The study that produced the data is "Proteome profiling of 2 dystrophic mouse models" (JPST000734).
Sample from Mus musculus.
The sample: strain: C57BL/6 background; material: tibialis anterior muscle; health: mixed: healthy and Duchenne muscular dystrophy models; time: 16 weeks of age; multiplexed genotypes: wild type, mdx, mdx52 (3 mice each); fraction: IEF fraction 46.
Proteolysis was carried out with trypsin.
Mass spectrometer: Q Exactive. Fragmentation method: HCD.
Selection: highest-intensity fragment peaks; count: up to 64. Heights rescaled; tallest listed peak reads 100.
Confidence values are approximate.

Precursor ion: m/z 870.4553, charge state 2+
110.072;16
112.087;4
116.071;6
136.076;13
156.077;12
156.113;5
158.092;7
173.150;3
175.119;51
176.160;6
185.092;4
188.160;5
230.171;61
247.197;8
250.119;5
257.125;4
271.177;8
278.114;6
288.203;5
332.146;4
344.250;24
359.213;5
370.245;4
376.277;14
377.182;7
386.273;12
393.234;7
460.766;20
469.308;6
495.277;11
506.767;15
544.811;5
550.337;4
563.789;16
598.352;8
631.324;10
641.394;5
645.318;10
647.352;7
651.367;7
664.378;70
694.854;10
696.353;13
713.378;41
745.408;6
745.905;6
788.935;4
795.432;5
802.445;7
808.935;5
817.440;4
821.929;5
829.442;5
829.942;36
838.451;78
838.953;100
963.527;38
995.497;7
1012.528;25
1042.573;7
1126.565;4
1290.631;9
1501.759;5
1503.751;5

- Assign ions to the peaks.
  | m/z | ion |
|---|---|
| 175.12 | y(1) |
| 288.20 | y(2) |
| 550.34 | y(4) |
| 664.38 | y(5) |
| 963.53 | y(8) |
| 386.27 | b(1) |
| 158.09 | y(1)-NH3 |
| 271.18 | y(2)-NH3 |
| 370.25 | y(3)-NH3 |
| 647.35 | y(5)-NH3 |
| 1290.63 | y(11)-CH4SO |
| 469.31 | b(2)-CH4SO |
| 598.35 | b(3)-CH4SO |
| 645.32 | b(3)-NH3 |
| 713.38 | b(4)-CH4SO |
| 1012.53 | b(7)-CH4SO |
| 1126.57 | b(8)-CH4SO |
| 838.45 | p-CH4SO++ |
| 377.18 | int. NYV |
| 112.09 | immonium R-NH3 |
| 136.08 | immonium Y |
| 230.17 | tag ion |
| 838.95 | p-CH4SO++ isotope |

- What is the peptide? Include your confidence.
  [TMT6plex]-RM[Oxidation]EDALDNYVIR, secure